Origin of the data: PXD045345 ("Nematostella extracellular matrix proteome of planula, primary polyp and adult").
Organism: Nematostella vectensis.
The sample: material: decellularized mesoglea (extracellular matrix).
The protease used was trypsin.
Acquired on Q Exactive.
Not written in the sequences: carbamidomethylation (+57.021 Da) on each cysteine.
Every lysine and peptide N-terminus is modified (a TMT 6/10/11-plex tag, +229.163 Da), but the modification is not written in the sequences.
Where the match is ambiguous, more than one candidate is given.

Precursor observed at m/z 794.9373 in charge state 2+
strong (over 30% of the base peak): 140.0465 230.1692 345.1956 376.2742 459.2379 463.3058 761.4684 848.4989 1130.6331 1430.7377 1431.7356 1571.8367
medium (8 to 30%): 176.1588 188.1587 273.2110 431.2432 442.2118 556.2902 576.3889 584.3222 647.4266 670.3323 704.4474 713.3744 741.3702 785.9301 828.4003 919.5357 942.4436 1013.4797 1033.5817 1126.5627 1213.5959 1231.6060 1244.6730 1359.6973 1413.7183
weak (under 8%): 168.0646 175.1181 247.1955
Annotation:
y1 376.2742
y2 463.3058
y3 576.3889
y4 647.4266
y5 704.4474
y6 761.4684
y7 848.4989
y8 919.5357
y9 1033.5817
y10 1130.6331
y11 1244.6730
b1 345.1956
b2 459.2379
b3 556.2902
b4 670.3323
b5 741.3702
b6 828.4003
b8 942.4436
b9 1013.4797
b10 1126.5627
b11 1213.5959
b2-NH3 442.2118
a2 431.2432
a5 713.3744
p-H2O++ 785.9301
tag ion 230.1692
Leading candidate: DNPNASGGALSK
Posterior probability: 99%
Could also be: none in contention
PTMs: only the fixed ones
Molecular formula: C61[13C]8H115N17[15N]2O23
Theoretical neutral mass: 1587.8622 Da
Explained intensity: 68%
Backbone bonds with an ion: 11 of 11
Protein's organism: Nematostella vectensis